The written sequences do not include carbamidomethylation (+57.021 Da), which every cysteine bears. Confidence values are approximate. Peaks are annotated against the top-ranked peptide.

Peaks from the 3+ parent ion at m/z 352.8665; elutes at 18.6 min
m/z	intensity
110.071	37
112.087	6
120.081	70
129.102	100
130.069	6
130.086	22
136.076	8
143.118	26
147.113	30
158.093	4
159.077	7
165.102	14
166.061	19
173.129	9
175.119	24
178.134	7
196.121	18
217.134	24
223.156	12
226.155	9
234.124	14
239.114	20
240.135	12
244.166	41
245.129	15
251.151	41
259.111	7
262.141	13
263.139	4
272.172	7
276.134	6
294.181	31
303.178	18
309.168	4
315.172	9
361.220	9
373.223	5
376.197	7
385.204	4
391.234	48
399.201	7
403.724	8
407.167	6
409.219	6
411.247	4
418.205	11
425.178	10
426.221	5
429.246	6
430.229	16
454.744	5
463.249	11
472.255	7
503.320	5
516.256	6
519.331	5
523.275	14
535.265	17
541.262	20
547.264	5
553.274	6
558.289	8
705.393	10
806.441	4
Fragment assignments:
y_1 +K	147.113
y_2 +F	294.181
y_3 +P	391.234
y_3 2+	196.121
y_4 +K	519.331
y_6 +GE	705.393
y_7 +T	806.441
y_7 2+	403.724
y_8 2+ +H	472.255
y_8 3+	315.172
b_2 +IH	251.151
b_4 +TG	409.219
y_1-H2O	129.102
y_1-NH3	130.086
y_3-H2O	373.223
y_8-H2O 2+	463.249
a_2	223.156
int. HTGE	425.178
H immonium	110.071
F immonium	120.081
Rank 1: IHTGEKPFK, moderate, 70%; LHTGEKPFK, very weak, 30%
I/L variants: identical fragment masses.
Observed mass: 1055.578 Da

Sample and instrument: Source species: Homo sapiens. Conditions of this sample: clinical group: histologically normal; time: adult; material: natural killer cells; extract: SDS-PAGE gel protein fractionation; method: gel fractionation, LTQ Orbitrap Elite; fraction: 12. Digested with trypsin. MS2 fragmentation method: HCD.